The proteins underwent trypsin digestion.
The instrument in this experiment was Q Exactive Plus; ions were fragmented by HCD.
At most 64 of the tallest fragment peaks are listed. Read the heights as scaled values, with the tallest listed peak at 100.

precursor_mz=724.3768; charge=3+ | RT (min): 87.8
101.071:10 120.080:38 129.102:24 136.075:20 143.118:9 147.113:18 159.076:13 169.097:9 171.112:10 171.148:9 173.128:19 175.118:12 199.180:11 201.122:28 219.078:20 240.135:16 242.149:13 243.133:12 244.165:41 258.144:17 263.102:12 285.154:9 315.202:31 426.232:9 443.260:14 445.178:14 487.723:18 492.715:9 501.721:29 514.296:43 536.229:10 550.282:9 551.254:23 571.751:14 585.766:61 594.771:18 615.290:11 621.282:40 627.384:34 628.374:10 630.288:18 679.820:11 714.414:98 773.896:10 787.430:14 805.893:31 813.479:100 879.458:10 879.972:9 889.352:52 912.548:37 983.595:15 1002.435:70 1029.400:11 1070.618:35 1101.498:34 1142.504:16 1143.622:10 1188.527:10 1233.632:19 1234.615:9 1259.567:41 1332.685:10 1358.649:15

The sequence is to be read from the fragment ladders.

The precursor sits at m/z 724.3768 with charge 3+, so the neutral mass is 2170.109 Da.

Beginning at water plus a proton (19.018), read the y ions from the C-terminus:
y1 147.113: +128.095 = K
y2 244.165: +97.052 = P
y3 315.202: +71.037 = A
y4 443.260: +128.058 = Q
y5 514.296: +71.036 = A
y6 627.384: +113.088 = L/I
y7 714.414: +87.030 = S
y8 813.479: +99.065 = V
y9 912.548: +99.069 = V
y10 983.595: +71.047 = A
y11 1070.618: +87.023 = S
Step from the final y ion to the whole peptide (MH+): 1100.50 = a gap, not read here

With a proton (1.007) as the starting point, the b ladder from the N-terminus reads:
b? 889.352: +888.345 = a gap, not read here
b? 1002.435: +113.083 = L/I
b? 1101.498: +99.063 = V
b? 1188.527: +87.029 = S
b? 1259.567: +71.040 = A
b? 1358.649: +99.082 = V

That gives <gap 888.345>LVSAVVSLAQAPK; these steps do not settle the rest. Read L as L or I.

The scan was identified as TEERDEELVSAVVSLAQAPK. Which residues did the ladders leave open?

TEERDEE accounts for the 888.345 gap (calc. 888.346).
Peptide mass: 2170.112 Da (calculated).

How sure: very high, 99%
Peak labels:
immonium Q 101.071
y1-H2O 129.102
int(AV-CO) 143.118
y1 147.113
int(SA) 159.076
int(AP) 169.097
int(AV) 171.112
int(SL-CO) 173.128
int(SL) 201.122
int(VSA-H2O) 240.135
int(EL) 243.133
y2 244.165
int(VSA) 258.144
y3 315.202
y4-NH3 426.232
y4 443.260
b7(2+) 445.178
b8-H2O(2+) 492.715
b8(2+) 501.721
y5 514.296
b9(2+) 551.254
b10-H2O(2+) 585.766
b10(2+) 594.771
b11-H2O(2+) 621.282
y6 627.384
b11(2+) 630.288
b12(2+) 679.820
y7 714.414
y8 813.479
b7 889.352
y9 912.548
y10 983.595
b8 1002.435
y11 1070.618
b9 1101.498
b10 1188.527
b11 1259.567
b12 1358.649